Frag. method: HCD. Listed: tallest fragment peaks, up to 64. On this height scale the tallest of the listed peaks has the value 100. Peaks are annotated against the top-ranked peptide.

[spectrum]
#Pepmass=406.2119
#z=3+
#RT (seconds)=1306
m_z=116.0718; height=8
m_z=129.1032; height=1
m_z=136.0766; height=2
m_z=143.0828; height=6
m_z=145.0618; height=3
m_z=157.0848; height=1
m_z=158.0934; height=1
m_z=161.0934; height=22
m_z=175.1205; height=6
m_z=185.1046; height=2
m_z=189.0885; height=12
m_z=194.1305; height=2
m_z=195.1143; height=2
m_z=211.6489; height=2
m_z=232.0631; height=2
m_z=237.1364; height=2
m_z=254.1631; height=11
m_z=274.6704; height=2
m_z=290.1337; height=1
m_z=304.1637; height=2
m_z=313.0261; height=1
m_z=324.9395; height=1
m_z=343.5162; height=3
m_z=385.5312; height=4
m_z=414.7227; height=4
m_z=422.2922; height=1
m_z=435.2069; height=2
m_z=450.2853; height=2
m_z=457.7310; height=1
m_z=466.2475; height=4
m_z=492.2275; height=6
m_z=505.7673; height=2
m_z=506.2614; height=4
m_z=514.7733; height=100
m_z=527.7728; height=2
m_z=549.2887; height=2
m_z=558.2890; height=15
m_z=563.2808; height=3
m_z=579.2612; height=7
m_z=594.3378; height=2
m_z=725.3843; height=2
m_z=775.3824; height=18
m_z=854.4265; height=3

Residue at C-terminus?
Arginine, i.e. R.

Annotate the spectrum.
175.1205 y1+ +R
304.1637 y2+ +E
435.2069 y3+ +M
492.2275 y4+ +G
579.2612 y5+ +S
290.1337 y5++
775.3824 y7+ +PV
466.2475 y8++ +R
514.7733 y9++ +P
343.5162 y9+++
558.2890 y10++ +S
189.0885 b2+ +TS
158.0934 y1-NH3+
457.7310 y8-NH3++
505.7673 y9-H2O++
506.2614 y9-NH3++
549.2887 y10-H2O++
161.0934 a2+
145.0618 int(SG)
254.1631 int(PR)
450.2853 int(PRPV)
594.3378 int(PRPVSG)

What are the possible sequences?
TSPRPVSGMER [very high]